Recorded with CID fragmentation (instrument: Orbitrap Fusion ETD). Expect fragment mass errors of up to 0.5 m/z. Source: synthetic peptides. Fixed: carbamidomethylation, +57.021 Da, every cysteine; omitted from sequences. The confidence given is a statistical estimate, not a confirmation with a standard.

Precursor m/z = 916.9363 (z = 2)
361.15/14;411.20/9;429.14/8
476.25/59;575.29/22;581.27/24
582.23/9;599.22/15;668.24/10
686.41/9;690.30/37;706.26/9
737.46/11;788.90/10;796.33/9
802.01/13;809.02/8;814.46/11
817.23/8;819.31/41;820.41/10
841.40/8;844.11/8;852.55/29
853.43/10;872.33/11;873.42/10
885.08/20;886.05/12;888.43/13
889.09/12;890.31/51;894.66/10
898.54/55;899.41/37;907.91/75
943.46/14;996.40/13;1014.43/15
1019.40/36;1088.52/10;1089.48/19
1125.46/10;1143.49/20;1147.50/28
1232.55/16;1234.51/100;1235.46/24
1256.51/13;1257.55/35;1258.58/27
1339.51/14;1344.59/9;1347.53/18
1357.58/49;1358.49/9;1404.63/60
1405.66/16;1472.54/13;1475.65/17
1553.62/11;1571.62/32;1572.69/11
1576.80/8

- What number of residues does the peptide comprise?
  18 residues in total.

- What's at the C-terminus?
  R = arginine.

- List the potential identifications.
  AQTGAGLSQEAEDVDVSR (confidence 99%)

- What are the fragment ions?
    361.15 y3+
  411.20 b5-H2O+
  429.14 b5+
  476.25 y4+
  575.29 y5+
  581.27 b7-H2O+
  599.22 b7+
  668.24 b8-H2O+
  686.41 b8+
  690.30 y6+
  796.33 b9-H2O+
  814.46 b9+
  819.31 y7+
  820.41 y7+ isotope
  872.33 y8-H2O+ or y17-H2O++
  890.31 y8+
  907.91 parent-H2O++
  943.46 b10+
  996.40 b11-H2O+
  1014.43 b11+
  1019.40 y9+
  1125.46 b12-H2O+
  1143.49 b12+
  1147.50 y10+
  1234.51 y11+
  1235.46 y11+ isotope
  1339.51 b14-H2O+
  1347.53 y12+
  1357.58 b14+
  1358.49 b14+ isotope
  1404.63 y13+
  1405.66 y13+ isotope
  1472.54 b15+
  1475.65 y14+
  1553.62 b16-H2O+
  1571.62 b16+
  1572.69 b16+ isotope

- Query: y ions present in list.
  y3, y4, y5, y6, y7, y8, y9, y10, y11, y12, y13 and y14.

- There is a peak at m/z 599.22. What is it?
  That's b7+ at m/z 599.22, in other words the first 7 residues (AQTGAGL), charge 1+.

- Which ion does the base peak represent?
  m/z: 1234.51 | Ion: y11+ | Description: the last 11 residues (SQEAEDVDVSR), charge 1+

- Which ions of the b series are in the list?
  b5, b7, b8, b9, b10, b11, b12, b14, b15 and b16.